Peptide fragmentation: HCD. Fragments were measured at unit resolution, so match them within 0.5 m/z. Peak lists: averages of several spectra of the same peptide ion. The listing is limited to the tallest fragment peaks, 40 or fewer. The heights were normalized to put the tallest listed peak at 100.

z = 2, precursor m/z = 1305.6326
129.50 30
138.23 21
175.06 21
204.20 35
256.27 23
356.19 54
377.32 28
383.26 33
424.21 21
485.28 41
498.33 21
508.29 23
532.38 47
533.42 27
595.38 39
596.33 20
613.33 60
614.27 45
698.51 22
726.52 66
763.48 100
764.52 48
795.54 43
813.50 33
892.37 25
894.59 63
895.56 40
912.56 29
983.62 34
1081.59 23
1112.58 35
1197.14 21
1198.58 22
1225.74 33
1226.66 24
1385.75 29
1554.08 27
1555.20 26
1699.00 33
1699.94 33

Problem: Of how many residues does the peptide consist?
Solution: Peptide length = 24 residues.

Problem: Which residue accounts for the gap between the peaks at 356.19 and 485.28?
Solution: Spacing 129.09 -> glutamate (E), residue mass 129.04.

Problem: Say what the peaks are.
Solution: y3 = 377.32, y4 = 508.29, y5 = 595.38, y7 = 763.48, y8 = 892.37, y13 = 1385.75, y16 = 1699.00, b3 = 356.19, b4 = 485.28, b5 = 613.33, b6 = 726.52, b7 = 813.50, b8 = 912.56, b9 = 983.62, b10 = 1112.58, b11 = 1225.74, b7-H2O = 795.54, b8-H2O = 894.59, a6 = 698.51, y7 iso1 = 764.52, b8-H2O iso1 = 895.56, b11 iso1 = 1226.66, y16 iso1 = 1699.94

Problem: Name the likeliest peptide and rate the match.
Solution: AFHEQLSVAEITSSAFEPASMMVK
Estimated confidence: near certain

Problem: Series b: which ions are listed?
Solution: b3, b4, b5, b6, b7, b8, b9, b10 and b11.

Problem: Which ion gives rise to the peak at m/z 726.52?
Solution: That peak, m/z 726.52, is b6: the first 6 residues (AFHEQL), charge 1+.